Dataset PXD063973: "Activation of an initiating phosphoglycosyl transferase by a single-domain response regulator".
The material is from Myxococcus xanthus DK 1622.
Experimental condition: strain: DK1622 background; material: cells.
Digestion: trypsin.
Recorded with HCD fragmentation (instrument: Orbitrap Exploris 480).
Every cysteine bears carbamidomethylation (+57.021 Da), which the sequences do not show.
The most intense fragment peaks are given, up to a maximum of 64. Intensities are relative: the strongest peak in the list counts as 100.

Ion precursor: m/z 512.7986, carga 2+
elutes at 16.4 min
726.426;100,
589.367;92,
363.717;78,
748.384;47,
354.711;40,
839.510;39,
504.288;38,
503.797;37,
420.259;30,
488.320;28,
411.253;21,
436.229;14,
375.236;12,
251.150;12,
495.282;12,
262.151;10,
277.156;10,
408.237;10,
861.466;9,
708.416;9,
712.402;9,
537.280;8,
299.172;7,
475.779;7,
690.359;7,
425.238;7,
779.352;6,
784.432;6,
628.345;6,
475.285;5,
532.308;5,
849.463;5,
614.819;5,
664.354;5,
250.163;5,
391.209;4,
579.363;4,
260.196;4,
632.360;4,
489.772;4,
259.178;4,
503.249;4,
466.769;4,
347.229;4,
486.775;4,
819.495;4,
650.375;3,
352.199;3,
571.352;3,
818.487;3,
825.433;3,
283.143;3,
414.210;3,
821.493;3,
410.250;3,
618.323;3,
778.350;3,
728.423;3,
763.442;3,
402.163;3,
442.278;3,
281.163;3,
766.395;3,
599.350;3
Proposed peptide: GQIHTLLSR
Certainty: very high, 99%
PTMs: none
Elemental formula: C44H77N15O13
Precursor mass error: +0.1 ppm
Explained intensity: 73%
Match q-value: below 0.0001
Peak labels:
y2 262.151
y3 375.236
y4 488.320
y5 589.367
y6 726.426
y6(2+) 363.717
y7 839.510
y7(2+) 420.259
b3 299.172
b4 436.229
b5 537.280
b7 763.442
y5-18 571.352
y6-18 708.416
y6-18(2+) 354.711
y7-18 821.493
y7-18(2+) 411.253
y8-18(2+) 475.285
y8-17(2+) 475.779
b3-18 281.163
a4 408.237
parent-18(2+) 503.797
parent-17(2+) 504.288
int IH 251.150
int IHT 352.199